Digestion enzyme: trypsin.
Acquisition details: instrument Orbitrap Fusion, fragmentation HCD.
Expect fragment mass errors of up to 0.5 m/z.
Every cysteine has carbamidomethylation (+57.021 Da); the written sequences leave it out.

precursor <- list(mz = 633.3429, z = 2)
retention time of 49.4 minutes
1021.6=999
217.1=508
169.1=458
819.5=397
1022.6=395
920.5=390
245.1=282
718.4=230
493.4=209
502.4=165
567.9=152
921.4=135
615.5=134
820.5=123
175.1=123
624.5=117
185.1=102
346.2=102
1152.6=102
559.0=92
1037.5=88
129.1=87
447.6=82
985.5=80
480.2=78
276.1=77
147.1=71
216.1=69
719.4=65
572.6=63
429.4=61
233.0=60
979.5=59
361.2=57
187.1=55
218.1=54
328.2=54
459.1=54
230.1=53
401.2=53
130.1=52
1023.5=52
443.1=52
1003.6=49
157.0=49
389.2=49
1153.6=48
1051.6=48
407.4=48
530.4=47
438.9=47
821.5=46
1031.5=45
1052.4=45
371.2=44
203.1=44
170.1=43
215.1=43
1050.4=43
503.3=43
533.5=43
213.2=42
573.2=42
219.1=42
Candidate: LMTTTSELITR (confidence 99%)
PTMs: none
Backbone bonds with an ion: 9 of 10
Stretches of unproven order: S6-E7
Assignments: {"175.1": "y1", "276.1": "y2", "389.2": "y3", "502.4": "y4", "718.4": "y6", "819.5": "y7", "920.5": "y8", "1021.6": "y9", "1152.6": "y10", "245.1": "b2", "346.2": "b3", "157.0": "y1-H2O", "371.2": "y3-H2O", "1003.6": "y9-H2O", "567.9": "y10-H2O^2", "328.2": "b3-H2O", "429.4": "b4-H2O", "530.4": "b5-H2O", "217.1": "a2", "624.5": "parent-H2O^2", "503.3": "y4 isotope", "719.4": "y6 isotope", "820.5": "y7 isotope", "921.4": "y8 isotope", "1022.6": "y9 isotope", "1153.6": "y10 isotope"}